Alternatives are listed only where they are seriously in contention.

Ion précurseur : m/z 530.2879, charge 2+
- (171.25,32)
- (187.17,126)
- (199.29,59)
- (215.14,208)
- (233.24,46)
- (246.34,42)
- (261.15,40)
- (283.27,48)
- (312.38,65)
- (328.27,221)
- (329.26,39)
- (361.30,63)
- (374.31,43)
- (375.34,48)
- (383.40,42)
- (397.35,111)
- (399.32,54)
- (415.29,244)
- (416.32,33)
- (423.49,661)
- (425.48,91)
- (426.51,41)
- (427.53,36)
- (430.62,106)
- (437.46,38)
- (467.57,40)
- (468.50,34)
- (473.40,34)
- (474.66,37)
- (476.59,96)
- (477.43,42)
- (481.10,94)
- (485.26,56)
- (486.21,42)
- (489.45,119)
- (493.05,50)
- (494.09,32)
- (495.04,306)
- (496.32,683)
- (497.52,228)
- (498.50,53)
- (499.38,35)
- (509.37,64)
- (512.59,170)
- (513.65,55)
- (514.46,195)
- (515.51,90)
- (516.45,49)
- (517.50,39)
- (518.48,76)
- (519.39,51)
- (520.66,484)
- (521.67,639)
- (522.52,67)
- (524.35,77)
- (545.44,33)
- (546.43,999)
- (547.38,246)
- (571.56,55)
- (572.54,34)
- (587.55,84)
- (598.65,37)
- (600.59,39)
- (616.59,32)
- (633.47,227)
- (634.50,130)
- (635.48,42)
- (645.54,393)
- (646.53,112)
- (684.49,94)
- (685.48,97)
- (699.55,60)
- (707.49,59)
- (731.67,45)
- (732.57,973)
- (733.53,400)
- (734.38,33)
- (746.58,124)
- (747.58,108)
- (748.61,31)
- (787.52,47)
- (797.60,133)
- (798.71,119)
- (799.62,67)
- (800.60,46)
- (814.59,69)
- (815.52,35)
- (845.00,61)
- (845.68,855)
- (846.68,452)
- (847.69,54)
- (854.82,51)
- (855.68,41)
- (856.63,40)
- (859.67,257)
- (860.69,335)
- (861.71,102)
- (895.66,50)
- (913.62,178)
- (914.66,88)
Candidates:
  DVLSVGQDVK | 0.99
PTMs: none; Chemical formula: C45H78N12O17; Share of listed intensity explained: 55%; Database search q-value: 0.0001; From protein: S1 motif domain-containing protein (SELMODRAFT_96268, D8RLV4); Observed mass: 1058.561 Da
Fragment assignments: 246.34 y2 | 361.30 y3 | 489.45 y4 | 546.43 y5 | 645.54 y6 | 732.57 y7 | 845.68 y8 | 423.49 y8^2 | 215.14 b2 | 328.27 b3 | 415.29 b4 | 514.46 b5 | 571.56 b6 | 699.55 b7 | 814.59 b8 | 913.62 b9 | 397.35 b4-18 | 797.60 b8-17 | 895.66 b9-18 | 187.17 a2 | 521.67 precursor-18^2 | 416.32 b4 isotope | 515.51 b5 isotope | 547.38 y5 isotope | 646.53 y6 isotope | 733.53 y7 isotope | 815.52 b8 isotope | 846.68 y8 isotope | 914.66 b9 isotope

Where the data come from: Sample species: Selaginella moellendorffii. Recorded for this sample: run type: fraction series; material: green tissue; extract: native protein extract, size exclusion chromatography; fraction: SEC fraction 20. The sample was digested using trypsin. These spectra were measured on Orbitrap Fusion Lumos. Fragments were measured at unit resolution, so match them within 0.5 m/z.